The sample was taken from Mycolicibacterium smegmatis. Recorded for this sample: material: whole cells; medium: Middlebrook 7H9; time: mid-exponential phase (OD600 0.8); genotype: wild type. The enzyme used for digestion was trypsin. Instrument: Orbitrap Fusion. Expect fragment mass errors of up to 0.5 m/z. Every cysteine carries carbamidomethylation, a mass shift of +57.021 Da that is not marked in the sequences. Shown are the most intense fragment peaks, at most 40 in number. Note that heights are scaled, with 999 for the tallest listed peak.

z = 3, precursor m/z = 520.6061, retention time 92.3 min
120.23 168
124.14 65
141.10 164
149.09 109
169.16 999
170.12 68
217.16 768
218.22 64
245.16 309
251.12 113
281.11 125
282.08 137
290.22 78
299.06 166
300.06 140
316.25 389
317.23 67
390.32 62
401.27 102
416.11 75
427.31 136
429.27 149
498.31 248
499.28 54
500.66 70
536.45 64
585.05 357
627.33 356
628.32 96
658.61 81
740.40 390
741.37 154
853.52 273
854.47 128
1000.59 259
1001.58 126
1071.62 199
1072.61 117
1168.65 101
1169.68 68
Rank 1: IMFPAFLLEAHRD
Reliability: 0.99
Precursor mass error: -0.1 ppm
Share of listed intensity explained: 61%
Backbone bonds with an ion: 10 of 12
Observed mass: 1558.796 Da
Assigned peaks:
120.23  imm. F
217.16  a(2)
245.16  b(2)
290.22  y(2)
390.32  y(10)^3
427.31  y(3)
498.31  y(4)
499.28  y(4) M+1
500.66  y(8)^2
536.45  y(9)^2
585.05  y(10)^2
627.33  y(5)
628.32  y(5) M+1
658.61  y(11)^2
740.40  y(6)
741.37  y(6) M+1
853.52  y(7)
854.47  y(7) M+1
1000.59  y(8)
1001.58  y(8) M+1
1071.62  y(9)
1072.61  y(9) M+1
1168.65  y(10)
1169.68  y(10) M+1